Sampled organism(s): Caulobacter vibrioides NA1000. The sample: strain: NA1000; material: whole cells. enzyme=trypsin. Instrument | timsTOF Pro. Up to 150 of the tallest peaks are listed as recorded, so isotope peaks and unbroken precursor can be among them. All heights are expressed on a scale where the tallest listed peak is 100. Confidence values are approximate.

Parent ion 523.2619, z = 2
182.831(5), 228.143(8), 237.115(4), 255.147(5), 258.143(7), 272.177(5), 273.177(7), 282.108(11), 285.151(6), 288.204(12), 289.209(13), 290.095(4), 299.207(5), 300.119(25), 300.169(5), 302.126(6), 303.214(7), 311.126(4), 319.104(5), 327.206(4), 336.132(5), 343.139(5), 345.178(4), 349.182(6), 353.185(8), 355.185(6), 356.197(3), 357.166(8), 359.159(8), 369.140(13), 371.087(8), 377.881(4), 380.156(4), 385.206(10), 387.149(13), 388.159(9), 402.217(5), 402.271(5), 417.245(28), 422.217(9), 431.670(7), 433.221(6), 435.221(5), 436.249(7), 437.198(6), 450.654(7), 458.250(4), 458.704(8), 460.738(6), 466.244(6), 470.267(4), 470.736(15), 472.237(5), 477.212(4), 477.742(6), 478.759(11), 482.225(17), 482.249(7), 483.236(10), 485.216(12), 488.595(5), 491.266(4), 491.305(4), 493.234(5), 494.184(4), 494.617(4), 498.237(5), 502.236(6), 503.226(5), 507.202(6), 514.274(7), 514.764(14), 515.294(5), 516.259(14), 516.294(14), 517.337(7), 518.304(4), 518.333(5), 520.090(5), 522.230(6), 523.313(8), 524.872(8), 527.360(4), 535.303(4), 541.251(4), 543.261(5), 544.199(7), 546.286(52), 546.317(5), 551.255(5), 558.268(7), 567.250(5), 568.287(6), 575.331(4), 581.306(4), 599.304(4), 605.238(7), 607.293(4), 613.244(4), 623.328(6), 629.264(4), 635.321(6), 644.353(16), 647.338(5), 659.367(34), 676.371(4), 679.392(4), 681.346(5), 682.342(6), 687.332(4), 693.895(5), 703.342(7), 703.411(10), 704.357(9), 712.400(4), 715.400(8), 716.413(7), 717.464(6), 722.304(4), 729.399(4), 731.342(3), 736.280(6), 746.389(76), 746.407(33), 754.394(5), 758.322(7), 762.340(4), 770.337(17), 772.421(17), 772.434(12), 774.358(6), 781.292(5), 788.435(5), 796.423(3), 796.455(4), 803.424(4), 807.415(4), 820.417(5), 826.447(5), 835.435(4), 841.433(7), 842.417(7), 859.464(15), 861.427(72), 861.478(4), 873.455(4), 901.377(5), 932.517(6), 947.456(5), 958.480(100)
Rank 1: SPDSIEEIR
Confidence: 99%
PTMs: none | Molecular formula: C43H72N12O18 | Mass error: +0.5 ppm | Backbone bonds with an ion: 7 of 8 | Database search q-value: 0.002 | Measured neutral mass: 1044.509 Da | Termini: one end was not made by the enzyme
Assignments: 288.204 (y2) | 417.245 (y3) | 546.286 (y4) | 659.367 (y5) | 746.407 (y6) | 861.427 (y7) | 958.480 (y8) | 300.119 (b3) | 387.149 (b4) | 758.322 (b7) | 422.217 (y7-H2O^2) | 470.736 (y8-H2O^2) | 282.108 (b3-H2O) | 369.140 (b4-H2O) | 482.225 (b5-H2O)